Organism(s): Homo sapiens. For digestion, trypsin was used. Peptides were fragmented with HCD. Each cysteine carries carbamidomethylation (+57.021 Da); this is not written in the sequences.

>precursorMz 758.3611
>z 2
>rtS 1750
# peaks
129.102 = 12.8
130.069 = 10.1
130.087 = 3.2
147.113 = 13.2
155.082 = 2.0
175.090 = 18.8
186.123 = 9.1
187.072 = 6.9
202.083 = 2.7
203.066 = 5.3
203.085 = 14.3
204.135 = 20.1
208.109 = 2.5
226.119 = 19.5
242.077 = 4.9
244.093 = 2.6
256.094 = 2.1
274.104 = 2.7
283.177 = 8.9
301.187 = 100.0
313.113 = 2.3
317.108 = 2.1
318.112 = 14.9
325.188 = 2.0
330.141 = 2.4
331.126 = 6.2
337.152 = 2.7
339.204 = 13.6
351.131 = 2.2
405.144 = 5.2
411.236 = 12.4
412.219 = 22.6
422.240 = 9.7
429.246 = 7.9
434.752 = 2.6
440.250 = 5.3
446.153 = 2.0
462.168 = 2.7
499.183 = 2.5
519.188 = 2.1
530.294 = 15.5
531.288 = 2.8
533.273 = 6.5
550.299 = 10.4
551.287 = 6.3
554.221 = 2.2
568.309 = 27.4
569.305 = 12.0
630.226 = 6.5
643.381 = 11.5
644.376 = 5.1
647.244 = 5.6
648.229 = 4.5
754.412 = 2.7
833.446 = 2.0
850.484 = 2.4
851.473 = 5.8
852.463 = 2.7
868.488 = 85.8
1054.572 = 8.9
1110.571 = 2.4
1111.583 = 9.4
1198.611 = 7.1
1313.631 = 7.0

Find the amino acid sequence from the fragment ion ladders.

The precursor's neutral mass is 1514.708 Da, given m/z 758.3611 and charge 2+.

From a start of water plus a proton (19.018), the y ions read from the C-terminal end:
y1 147.113: +128.095 = K
y2 204.135: +57.022 = G
y3 301.187: +97.052 = P
y4 429.246: +128.059 = Q
y5 530.294: +101.048 = T
y6 643.381: +113.087 = L/I
y8 868.488: +225.107 = a gap that could be P + Q
y? 1111.583: +243.095 = a gap that could be D + Q, or E + N, or G + W
y? 1198.611: +87.028 = S
y? 1313.631: +115.020 = D
Last y ion to MH+: 202.08 = a gap that could be A + M, or T + T

Stepping through the b ions from the N-terminus, beginning from a proton (1.007):
b2 203.085: +202.078 = a gap that could be A + M, or D + S, or T + T
b3 318.112: +115.027 = D
b4 405.144: +87.032 = S
b5 462.168: +57.024 = G
b6 519.188: +57.020 = G
b7 648.229: +129.041 = a mass that would fit E

Combined: {202.078}DSGG{129.041}{225.107}LTQPGK. These steps give only the mass of each gap. L is written for L/I.

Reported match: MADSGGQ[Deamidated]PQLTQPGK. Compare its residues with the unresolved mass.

202.078 Da is MA, whose residues add up to 202.078.
129.041 Da is Q[Deamidated], whose residues add up to 129.043.
225.107 Da is PQ, whose residues add up to 225.111.
Total: 1514.704 Da calculated, 1514.708 Da from the precursor.

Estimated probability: 0.99
Peaks accounted for:
mz,ion
301.187,y3
868.488,y8
568.309,PQLTQ internal
412.219,y4-NH3
204.135,y2
226.119,PQ internal
175.090,a2
530.294,y5
318.112,b3
203.085,b2
339.204,PQL internal
147.113,y1
129.102,y1-H2O
411.236,y4-H2O
643.381,y6
1111.583,y11
186.123,y2-H2O
283.177,y3-H2O
429.246,y4
1198.611,y12
1313.631,y13
187.072,AD internal
630.226,b7-H2O
331.126,ADSG internal
851.473,y8-NH3
203.066,DS internal
440.250,PQLT internal
405.144,b4
648.229,b7
130.087,y1-NH3
754.412,y7-NH3
202.083,SGG internal
274.104,ADS internal
462.168,b5
434.752,y8++
244.093,GGQ[Deamidated] internal
850.484,y8-H2O
519.188,b6
317.108,DSGG internal
256.094,ADS-H2O internal
155.082,PG internal